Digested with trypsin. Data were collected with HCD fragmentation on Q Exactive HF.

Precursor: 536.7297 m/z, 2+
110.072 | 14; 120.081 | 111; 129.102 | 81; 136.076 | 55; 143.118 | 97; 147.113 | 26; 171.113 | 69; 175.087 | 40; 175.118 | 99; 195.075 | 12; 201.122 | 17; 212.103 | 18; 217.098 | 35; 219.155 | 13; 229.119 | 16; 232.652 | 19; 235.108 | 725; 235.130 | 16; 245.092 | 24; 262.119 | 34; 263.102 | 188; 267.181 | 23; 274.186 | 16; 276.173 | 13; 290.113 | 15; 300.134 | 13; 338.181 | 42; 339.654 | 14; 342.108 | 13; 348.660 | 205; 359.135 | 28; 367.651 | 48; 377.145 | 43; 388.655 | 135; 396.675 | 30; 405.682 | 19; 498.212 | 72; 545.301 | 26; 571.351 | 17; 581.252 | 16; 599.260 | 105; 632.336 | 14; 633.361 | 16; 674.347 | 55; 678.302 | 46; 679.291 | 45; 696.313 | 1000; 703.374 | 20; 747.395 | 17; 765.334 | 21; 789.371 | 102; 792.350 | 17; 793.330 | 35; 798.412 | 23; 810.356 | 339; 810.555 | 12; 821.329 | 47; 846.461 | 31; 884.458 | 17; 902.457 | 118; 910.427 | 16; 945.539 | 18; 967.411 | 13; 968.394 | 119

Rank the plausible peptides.
1. DFNPTC[+57.0215]YR 99%

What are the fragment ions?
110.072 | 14 [none]; 120.081 | 111 [F immonium]; 129.102 | 81 [none]; 136.076 | 55 [Y immonium]; 143.118 | 97 [none]; 147.113 | 26 [none]; 171.113 | 69 [none]; 175.087 | 40 [none]; 175.118 | 99 [y1]; 195.075 | 12 [none]; 201.122 | 17 [none]; 212.103 | 18 [int(NP)]; 217.098 | 35 [none]; 219.155 | 13 [none]; 229.119 | 16 [none]; 232.652 | 19 [none]; 235.108 | 725 [a2]; 235.130 | 16 [none]; 245.092 | 24 [b2-H2O]; 262.119 | 34 [int(FN)]; 263.102 | 188 [b2]; 267.181 | 23 [none]; 274.186 | 16 [none]; 276.173 | 13 [none]; 290.113 | 15 [none]; 300.134 | 13 [y4^2]; 338.181 | 42 [y2]; 339.654 | 14 [y5-H2O^2]; 342.108 | 13 [none]; 348.660 | 205 [y5^2]; 359.135 | 28 [b3-H2O]; 367.651 | 48 [none]; 377.145 | 43 [b3]; 388.655 | 135 [none]; 396.675 | 30 [y6-H2O^2]; 405.682 | 19 [y6^2]; 498.212 | 72 [y3]; 545.301 | 26 [none]; 571.351 | 17 [none]; 581.252 | 16 [y4-H2O]; 599.260 | 105 [y4]; 632.336 | 14 [none]; 633.361 | 16 [none]; 674.347 | 55 [none]; 678.302 | 46 [y5-H2O]; 679.291 | 45 [y5-NH3]; 696.313 | 1000 [y5]; 703.374 | 20 [none]; 747.395 | 17 [none]; 765.334 | 21 [none]; 789.371 | 102 [none]; 792.350 | 17 [y6-H2O]; 793.330 | 35 [y6-NH3]; 798.412 | 23 [none]; 810.356 | 339 [y6]; 810.555 | 12 [none]; 821.329 | 47 [none]; 846.461 | 31 [none]; 884.458 | 17 [none]; 902.457 | 118 [none]; 910.427 | 16 [none]; 945.539 | 18 [none]; 967.411 | 13 [none]; 968.394 | 119 [none]

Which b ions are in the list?
b2 and b3.

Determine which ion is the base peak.
Peak m/z 696.313 -> y5: the last 5 residues (PTCYR), charge 1+.

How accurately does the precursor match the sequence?
Theory gives m/z 536.7295; the error is then +0.4 ppm.